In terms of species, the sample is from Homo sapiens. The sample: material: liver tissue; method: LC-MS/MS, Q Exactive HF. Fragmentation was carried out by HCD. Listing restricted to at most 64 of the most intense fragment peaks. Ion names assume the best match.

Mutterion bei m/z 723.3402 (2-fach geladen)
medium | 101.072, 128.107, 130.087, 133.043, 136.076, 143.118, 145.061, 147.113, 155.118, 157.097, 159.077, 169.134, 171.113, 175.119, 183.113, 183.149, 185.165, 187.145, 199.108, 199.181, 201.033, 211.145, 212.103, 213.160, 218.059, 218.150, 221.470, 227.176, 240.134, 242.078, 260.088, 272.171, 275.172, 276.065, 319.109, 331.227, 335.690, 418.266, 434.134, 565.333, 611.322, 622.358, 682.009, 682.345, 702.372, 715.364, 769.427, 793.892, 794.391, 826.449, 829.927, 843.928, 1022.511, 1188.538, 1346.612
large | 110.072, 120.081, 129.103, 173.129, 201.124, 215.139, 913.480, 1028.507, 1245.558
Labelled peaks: [(147.113, "y1"), (218.150, "y2"), (418.266, "y4"), (565.333, "y5"), (622.358, "y6"), (769.427, "y7"), (826.449, "y8"), (913.480, "y9"), (1028.507, "y10"), (1188.538, "y11"), (1245.558, "y12"), (1346.612, "y13"), (201.124, "b2"), (129.103, "y1-H2O"), (130.087, "y1-NH3"), (183.113, "b2-H2O"), (240.134, "b3-H2O"), (173.129, "a2"), (242.078, "internal-DSG-H2O"), (260.088, "internal-DSG"), (319.109, "internal-TGC(cam)"), (434.134, "internal-TGC(cam)D"), (120.081, "F immonium"), (133.043, "C(cam) immonium")]
Best hit: VTGC(cam)DSGFGFSLAK - secure, 99%
Modifications: carbamidomethylation on C4; Theoretical neutral mass: 1444.6657 Da; Precursor error: +0.1 ppm; Backbone bonds with an ion: 12 of 13; From protein: D-beta-hydroxybutyrate dehydrogenase, mitochondrial (BDH1, Q02338); Residues: 60-73; Taxon: Homo sapiens; Precursor neutral mass: 1444.666 Da; Order taken from the database: S11-L12